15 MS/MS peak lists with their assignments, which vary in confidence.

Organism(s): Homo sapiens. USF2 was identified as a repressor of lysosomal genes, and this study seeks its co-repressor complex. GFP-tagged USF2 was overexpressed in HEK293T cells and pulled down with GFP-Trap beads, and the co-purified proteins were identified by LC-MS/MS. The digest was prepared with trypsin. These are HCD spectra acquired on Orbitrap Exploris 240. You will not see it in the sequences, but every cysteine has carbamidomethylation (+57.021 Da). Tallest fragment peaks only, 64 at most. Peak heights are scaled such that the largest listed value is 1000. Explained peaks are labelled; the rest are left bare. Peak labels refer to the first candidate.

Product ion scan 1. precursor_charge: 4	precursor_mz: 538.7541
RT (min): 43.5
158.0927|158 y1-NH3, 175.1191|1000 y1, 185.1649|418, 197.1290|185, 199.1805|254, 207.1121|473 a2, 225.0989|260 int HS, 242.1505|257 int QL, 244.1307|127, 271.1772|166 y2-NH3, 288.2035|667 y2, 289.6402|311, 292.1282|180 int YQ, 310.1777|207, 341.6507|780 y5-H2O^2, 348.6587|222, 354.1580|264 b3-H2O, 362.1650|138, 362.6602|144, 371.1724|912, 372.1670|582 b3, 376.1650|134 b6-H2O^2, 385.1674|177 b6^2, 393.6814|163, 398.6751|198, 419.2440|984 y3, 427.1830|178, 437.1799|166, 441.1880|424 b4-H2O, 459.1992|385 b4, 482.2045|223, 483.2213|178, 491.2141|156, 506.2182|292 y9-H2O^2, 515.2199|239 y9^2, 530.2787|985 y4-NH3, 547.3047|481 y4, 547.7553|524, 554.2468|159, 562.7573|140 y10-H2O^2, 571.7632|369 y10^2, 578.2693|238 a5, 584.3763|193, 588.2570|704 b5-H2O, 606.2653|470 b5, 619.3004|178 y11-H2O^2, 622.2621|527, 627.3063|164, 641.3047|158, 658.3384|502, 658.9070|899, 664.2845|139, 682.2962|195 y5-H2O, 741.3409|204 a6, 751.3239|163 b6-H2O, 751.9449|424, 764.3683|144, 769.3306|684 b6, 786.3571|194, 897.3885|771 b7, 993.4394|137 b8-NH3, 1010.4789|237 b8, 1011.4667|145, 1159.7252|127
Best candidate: SFHSFYQLLQGGSEQMLR plus an aluminium ion in place of three protons (+23.958 Da), site not determined, probability 0.90
Species: Homo sapiens
Precursor neutral mass: 2150.987 Da

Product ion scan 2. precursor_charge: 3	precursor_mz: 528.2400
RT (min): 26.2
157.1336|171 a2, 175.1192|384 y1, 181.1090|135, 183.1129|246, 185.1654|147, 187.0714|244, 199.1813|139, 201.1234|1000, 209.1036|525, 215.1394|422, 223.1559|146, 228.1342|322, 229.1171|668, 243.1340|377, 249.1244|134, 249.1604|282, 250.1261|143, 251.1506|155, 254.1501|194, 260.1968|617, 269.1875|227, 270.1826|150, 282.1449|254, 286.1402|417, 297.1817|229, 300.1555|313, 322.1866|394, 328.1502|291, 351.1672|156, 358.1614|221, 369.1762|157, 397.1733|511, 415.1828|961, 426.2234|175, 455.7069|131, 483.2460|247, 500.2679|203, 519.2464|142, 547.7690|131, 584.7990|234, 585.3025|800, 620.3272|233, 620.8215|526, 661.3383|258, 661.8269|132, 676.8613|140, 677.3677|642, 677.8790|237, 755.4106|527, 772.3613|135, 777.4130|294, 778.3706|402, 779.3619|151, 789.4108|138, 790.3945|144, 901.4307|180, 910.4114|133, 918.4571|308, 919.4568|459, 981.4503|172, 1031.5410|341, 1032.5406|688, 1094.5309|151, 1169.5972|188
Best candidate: LAQAEEQLEQETR plus a potassium ion in place of a proton (+37.956 Da), site not determined, probability 0.20; else MMEPEEYRERGR, probability 0.05; else something unlisted, probability 0.75
The fragments do not clearly separate these candidates.
Precursor neutral mass: 1581.698 Da

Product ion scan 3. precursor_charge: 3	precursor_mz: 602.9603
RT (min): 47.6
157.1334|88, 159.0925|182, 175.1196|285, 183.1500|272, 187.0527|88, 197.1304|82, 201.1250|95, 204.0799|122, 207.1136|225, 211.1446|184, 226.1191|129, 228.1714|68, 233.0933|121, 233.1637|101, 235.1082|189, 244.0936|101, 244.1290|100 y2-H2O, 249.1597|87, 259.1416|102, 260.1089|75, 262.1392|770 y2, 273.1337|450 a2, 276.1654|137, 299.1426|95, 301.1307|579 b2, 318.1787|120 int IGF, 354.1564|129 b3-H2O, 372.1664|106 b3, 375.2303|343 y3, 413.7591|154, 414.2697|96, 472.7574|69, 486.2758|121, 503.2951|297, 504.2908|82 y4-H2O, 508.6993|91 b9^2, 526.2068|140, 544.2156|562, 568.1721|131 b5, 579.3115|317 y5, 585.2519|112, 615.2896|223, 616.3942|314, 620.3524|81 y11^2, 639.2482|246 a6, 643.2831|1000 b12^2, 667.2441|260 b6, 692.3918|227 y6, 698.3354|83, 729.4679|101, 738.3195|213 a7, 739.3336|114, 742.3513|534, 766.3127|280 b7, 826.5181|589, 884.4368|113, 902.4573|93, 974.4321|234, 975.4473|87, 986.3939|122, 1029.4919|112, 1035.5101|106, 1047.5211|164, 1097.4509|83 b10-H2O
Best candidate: HYAGDVVYSVIGFIDK, carrying an aluminium ion in place of three protons (+23.958 Da) at an undetermined site, probability 0.90
Species: Homo sapiens
Precursor neutral mass: 1805.859 Da

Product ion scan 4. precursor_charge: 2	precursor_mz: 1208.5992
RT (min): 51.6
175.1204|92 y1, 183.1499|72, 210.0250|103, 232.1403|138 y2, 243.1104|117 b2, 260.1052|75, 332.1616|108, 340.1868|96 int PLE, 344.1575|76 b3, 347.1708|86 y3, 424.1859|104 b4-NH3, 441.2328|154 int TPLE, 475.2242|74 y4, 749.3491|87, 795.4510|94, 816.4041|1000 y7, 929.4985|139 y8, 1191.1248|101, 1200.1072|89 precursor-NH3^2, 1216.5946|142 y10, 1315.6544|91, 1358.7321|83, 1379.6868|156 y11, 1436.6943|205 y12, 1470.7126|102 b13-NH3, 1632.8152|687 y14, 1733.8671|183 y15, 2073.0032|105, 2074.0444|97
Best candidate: QNTPLETPVGYTWIPMLQN(deam)GR, probability 0.99
Theoretical neutral mass: 2415.1893 Da
Error: -2.2 ppm
Species: Homo sapiens
Precursor neutral mass: 2415.184 Da

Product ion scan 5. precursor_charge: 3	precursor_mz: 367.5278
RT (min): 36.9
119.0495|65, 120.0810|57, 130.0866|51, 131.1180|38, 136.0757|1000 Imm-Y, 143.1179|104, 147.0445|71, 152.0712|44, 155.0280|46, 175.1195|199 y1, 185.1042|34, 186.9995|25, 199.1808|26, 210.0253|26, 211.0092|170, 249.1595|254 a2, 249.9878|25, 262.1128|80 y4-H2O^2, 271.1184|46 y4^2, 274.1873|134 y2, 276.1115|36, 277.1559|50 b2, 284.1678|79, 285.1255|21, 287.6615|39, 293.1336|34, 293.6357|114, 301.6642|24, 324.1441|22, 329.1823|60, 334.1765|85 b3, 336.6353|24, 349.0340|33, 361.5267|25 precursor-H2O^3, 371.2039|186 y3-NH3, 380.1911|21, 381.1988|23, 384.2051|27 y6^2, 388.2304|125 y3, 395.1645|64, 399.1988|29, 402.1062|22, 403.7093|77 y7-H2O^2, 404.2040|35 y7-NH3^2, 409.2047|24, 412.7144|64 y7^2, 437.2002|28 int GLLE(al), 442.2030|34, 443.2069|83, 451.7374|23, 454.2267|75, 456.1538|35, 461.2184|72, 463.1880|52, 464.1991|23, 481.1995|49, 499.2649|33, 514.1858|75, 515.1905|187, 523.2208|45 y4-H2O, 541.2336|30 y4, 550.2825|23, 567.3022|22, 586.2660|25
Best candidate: YLGLLENVR with an aluminium ion in place of three protons (+23.958 Da); the site is not settled, probability 0.90
Precursor neutral mass: 1099.562 Da

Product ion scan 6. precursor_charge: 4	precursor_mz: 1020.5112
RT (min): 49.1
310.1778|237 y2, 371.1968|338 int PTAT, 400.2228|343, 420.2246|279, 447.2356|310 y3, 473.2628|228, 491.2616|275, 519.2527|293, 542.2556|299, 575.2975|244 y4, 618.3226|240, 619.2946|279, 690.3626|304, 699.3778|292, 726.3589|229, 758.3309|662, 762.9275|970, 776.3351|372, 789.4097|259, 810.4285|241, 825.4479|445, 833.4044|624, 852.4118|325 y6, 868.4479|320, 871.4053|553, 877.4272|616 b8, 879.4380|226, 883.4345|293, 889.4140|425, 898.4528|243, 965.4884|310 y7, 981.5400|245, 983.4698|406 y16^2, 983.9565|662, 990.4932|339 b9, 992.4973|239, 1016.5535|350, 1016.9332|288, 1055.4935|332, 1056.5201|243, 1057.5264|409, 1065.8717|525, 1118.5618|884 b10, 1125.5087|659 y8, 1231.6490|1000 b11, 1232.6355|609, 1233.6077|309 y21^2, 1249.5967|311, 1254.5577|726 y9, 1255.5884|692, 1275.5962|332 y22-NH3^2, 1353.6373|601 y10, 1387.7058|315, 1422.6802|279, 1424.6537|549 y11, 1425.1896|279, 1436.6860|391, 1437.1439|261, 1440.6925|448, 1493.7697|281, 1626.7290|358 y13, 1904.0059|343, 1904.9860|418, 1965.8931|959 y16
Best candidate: IIPTLEEGLQLPSPTATSQLPLESDAVECLNYQHYK with an aluminium ion in place of three protons (+23.958 Da); the site is not settled, probability 0.40; else something unlisted, probability 0.60
Precursor neutral mass: 4078.016 Da

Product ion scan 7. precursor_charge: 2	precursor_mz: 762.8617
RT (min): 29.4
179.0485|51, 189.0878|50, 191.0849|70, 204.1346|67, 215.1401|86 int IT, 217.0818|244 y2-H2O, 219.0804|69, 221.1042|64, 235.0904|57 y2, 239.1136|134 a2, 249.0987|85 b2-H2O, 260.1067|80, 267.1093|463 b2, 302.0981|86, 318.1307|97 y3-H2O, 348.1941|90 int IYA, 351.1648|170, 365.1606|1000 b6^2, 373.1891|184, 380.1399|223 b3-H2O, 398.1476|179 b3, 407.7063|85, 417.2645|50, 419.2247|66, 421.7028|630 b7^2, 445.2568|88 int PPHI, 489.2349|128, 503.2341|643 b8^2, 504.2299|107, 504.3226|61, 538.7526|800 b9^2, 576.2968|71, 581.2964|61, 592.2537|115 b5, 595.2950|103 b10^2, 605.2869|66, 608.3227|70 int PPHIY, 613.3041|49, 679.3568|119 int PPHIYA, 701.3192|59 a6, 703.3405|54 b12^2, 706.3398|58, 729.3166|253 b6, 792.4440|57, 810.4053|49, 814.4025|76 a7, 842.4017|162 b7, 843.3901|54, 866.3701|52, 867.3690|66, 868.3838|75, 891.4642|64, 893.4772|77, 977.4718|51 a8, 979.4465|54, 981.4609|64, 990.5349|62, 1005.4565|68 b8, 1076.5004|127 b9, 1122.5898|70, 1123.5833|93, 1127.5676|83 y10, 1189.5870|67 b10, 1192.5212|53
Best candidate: HEMPPHIYAITDT, probability 0.99
Theoretical neutral mass: 1523.7079 Da
Error: +0.6 ppm
Species: Homo sapiens
Precursor neutral mass: 1523.709 Da

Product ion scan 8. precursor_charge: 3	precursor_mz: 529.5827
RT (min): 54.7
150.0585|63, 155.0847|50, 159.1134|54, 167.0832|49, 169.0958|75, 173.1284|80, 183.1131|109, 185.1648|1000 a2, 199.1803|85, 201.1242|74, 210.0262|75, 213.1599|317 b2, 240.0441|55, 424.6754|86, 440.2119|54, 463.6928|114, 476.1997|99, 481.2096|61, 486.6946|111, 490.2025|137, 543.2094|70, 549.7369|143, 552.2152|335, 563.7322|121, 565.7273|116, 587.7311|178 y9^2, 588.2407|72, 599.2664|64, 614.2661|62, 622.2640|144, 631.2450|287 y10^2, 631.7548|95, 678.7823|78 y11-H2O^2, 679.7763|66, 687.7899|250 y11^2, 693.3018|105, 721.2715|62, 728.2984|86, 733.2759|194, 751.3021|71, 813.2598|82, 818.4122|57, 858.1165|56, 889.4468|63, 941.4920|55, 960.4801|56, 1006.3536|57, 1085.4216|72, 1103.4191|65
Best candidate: VLISDSLDPCCRK + an aluminium ion in place of three protons (+23.958 Da) (site open), probability 0.40; else something unlisted, probability 0.60
Precursor neutral mass: 1585.726 Da

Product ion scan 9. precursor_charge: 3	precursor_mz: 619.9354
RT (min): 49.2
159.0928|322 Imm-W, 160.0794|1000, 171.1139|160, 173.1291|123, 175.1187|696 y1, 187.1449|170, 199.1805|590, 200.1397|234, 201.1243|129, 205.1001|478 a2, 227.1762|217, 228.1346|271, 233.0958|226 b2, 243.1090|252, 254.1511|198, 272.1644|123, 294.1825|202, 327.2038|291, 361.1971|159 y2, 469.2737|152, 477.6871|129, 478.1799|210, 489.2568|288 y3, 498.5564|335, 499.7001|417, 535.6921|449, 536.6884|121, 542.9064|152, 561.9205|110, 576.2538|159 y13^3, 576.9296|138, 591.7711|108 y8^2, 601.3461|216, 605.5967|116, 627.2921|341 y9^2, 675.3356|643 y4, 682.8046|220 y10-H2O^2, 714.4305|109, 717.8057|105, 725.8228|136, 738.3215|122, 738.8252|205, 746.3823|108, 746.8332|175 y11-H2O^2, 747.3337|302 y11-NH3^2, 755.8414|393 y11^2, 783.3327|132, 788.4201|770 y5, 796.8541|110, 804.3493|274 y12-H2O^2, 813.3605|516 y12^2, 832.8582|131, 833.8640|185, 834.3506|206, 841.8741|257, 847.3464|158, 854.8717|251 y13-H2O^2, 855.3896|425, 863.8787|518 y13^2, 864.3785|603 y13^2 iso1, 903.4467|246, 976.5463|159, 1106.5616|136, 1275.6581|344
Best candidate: MTDQEAIQDLWQWR and a calcium ion in place of two protons (+37.947 Da), position not fixed by the fragments, probability 0.90
Species: Homo sapiens
Precursor neutral mass: 1856.784 Da

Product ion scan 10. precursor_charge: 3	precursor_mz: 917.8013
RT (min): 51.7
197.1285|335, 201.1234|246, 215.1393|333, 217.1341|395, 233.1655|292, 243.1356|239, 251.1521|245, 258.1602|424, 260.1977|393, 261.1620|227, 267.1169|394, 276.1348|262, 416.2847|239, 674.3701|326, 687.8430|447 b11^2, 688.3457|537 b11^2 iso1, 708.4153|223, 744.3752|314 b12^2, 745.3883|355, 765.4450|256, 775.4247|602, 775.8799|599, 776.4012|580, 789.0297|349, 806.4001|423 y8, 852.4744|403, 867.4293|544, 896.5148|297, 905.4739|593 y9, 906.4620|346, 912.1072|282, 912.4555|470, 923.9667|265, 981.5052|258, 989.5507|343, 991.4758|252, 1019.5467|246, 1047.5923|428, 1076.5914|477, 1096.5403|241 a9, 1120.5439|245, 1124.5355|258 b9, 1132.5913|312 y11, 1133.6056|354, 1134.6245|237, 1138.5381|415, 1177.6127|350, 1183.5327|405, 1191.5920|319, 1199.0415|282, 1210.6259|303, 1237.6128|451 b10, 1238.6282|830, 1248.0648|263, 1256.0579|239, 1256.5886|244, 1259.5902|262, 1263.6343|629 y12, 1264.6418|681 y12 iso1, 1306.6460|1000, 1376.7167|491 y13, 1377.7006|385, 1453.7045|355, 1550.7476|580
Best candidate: YRMPFAWTAIHLMNIVSSAGSLER isolated at M+1, probability 0.75; else YRMPFAWTAIHLMN(deam)IVSSAGSLER, probability 0.10; else something unlisted, probability 0.15
Either deamidation, or the instrument picked a heavier isotope.
Precursor neutral mass: 2750.382 Da (M+1 peak)

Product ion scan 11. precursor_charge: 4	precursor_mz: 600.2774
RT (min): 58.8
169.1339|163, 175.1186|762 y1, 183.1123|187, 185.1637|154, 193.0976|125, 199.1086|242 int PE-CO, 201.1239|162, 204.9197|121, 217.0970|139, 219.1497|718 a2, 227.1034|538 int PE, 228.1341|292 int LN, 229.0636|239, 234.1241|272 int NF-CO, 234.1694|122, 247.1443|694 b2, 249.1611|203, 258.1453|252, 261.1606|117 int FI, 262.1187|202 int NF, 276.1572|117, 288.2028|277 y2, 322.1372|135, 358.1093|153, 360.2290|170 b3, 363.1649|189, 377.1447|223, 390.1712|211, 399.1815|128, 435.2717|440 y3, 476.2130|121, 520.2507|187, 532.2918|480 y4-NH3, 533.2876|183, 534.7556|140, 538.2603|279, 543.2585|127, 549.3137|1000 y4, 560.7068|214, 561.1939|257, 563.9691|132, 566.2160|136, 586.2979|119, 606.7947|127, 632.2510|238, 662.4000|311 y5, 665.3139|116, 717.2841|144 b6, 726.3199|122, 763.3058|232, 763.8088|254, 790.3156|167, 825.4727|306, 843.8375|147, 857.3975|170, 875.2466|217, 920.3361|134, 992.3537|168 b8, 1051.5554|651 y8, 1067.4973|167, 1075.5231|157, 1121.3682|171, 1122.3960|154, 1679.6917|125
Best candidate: VFIMDSCDELIPEYLNFIR and an aluminium ion in place of three protons (+23.958 Da), position not fixed by the fragments, probability 0.90
Species: Homo sapiens
Precursor neutral mass: 2397.080 Da

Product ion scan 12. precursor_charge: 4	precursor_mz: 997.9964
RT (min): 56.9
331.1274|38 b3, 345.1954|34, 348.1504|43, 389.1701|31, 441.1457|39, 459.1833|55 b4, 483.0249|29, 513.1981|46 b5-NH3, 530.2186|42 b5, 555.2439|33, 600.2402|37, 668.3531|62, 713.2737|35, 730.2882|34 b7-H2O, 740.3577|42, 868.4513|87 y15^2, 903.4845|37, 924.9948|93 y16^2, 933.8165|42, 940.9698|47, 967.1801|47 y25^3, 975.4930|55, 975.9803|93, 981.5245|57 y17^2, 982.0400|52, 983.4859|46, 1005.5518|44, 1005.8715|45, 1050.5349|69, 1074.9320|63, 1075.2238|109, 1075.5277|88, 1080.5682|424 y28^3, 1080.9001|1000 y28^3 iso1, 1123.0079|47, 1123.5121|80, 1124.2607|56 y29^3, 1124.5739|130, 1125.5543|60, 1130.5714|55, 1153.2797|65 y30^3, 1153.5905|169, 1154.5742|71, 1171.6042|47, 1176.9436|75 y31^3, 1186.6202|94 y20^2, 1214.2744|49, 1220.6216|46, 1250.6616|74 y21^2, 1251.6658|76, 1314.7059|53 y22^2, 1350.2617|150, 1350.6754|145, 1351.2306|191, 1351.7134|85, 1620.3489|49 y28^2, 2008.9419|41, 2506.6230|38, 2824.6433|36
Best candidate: NTDQASMPENTVAQKLCHLLGMNVMEFTRAILTPR isolated at M+2, probability 0.75; else NTDQASMPEN(deam)TVAQKLCHLLGMNVMEFTRAILTPR isolated at M+1, probability 0.10
Either deamidation, or the instrument picked a heavier isotope.
Species: Homo sapiens
Precursor neutral mass: 3987.956 Da (M+2 peak)

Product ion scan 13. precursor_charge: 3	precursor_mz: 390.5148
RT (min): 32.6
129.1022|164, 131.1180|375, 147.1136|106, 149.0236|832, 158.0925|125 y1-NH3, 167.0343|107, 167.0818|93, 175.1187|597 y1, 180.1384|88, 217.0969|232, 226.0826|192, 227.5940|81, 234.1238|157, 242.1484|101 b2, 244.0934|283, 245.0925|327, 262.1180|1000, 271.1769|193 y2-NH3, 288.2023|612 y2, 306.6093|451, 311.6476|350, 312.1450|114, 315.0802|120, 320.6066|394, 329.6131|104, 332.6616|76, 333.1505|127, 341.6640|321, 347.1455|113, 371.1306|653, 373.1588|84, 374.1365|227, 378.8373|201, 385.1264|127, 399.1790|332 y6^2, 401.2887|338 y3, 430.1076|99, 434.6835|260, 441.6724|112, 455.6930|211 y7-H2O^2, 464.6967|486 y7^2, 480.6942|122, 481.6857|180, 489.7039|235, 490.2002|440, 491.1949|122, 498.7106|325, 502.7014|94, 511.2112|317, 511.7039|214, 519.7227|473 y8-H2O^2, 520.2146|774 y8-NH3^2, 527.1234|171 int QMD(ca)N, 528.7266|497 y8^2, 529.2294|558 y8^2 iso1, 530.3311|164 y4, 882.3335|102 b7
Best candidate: LQMDNELLR plus a calcium ion in place of two protons (+37.947 Da), site not determined, probability 0.90
Species: Homo sapiens
Precursor neutral mass: 1168.523 Da

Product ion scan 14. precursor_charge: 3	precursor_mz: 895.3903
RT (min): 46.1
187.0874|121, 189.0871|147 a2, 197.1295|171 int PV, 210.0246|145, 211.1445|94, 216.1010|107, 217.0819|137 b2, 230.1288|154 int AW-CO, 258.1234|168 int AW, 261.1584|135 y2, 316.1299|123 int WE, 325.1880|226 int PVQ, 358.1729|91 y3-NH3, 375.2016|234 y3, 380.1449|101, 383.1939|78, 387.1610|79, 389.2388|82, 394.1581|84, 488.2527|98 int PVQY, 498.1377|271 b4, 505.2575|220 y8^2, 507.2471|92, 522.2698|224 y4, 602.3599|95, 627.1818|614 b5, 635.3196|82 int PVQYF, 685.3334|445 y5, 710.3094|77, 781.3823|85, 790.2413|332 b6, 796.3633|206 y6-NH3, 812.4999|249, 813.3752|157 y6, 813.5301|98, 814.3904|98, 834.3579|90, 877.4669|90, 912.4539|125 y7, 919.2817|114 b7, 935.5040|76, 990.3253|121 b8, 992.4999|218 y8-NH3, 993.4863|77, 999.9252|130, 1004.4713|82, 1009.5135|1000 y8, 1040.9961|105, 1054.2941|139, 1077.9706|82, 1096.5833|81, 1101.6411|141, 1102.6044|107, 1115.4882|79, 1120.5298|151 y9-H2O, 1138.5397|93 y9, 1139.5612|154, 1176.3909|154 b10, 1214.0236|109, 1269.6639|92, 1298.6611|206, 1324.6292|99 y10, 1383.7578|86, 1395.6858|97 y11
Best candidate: SEQEEYEAEGIAWEPVQYFNNK with an aluminium ion in place of three protons (+23.958 Da) (unlocalised), probability 0.90
Species: Homo sapiens
Precursor neutral mass: 2683.149 Da

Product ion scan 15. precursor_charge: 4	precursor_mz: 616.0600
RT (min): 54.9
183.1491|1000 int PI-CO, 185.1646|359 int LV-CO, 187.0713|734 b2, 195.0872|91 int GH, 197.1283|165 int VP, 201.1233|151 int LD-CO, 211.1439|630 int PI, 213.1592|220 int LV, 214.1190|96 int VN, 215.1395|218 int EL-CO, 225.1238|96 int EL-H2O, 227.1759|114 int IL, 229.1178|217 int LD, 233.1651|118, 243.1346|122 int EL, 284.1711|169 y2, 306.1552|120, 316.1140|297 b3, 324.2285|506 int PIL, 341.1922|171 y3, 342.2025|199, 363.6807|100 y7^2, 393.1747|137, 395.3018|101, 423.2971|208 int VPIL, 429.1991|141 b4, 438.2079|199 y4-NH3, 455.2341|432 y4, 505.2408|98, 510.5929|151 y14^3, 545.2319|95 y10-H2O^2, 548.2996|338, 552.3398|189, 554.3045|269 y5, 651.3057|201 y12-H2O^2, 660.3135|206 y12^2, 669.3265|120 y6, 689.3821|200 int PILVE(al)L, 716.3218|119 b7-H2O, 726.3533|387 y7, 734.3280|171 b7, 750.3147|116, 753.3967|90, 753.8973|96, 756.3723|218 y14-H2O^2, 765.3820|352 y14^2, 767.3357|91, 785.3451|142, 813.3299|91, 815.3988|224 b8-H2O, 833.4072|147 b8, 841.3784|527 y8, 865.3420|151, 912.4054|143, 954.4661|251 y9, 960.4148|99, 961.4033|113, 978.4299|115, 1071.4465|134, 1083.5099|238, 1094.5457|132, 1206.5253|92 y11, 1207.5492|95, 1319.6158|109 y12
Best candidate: GEELFTGVVPILVELDGDVNGHK, carrying an aluminium ion in place of three protons (+23.958 Da) at an undetermined site, probability 0.90
Species: Aequorea victoria
Precursor neutral mass: 2460.211 Da